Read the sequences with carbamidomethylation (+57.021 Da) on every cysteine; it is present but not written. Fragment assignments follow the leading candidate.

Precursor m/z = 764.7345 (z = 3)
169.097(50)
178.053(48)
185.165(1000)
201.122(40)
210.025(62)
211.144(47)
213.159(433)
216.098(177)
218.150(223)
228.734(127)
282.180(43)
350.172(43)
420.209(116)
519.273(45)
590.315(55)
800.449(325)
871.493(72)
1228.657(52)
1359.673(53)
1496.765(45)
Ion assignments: 218.150 -> y2 +AK; 420.209 -> y4 +SD; 519.273 -> y5 +V; 590.315 -> y6 +A; 800.449 -> y8 +PL; 871.493 -> y9 +A; 1228.657 -> y12 +EEV; 1359.673 -> y13 +M; 1496.765 -> y14 +H; 213.159 -> b2 +IV; 201.122 -> y2-17; 185.165 -> a2; 169.097 -> internal-PA; 211.144 -> internal-PL; 216.098 -> internal-TN; 282.180 -> internal-APL
Call: IVTNTPAVHMEEVAPLAVSDAK 0.90
Modified residues: none; Chemical formula: C100H166N26O33S; Error: -0.6 ppm; Matched intensity: 91%; Cleavages seen: 10 of 21; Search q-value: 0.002; Species: Drosophila melanogaster; Residues whose order the peaks leave open: I1-V2, T3-V8, E11-V13, P15-L16, S19-D20, A21-K22

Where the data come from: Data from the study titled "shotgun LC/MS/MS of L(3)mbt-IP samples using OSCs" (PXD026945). Origin (species): Drosophila melanogaster. Recorded for this sample: strain: ovarian somatic cells (OSC); material: nuclear extract; medium: Shields and Sang M3 insect medium with fly extract and FBS; extract: anti-L(3)mbt immunoprecipitate. Enzyme: trypsin. Tandem mass spectra were obtained on Q Exactive Plus by means of HCD fragmentation.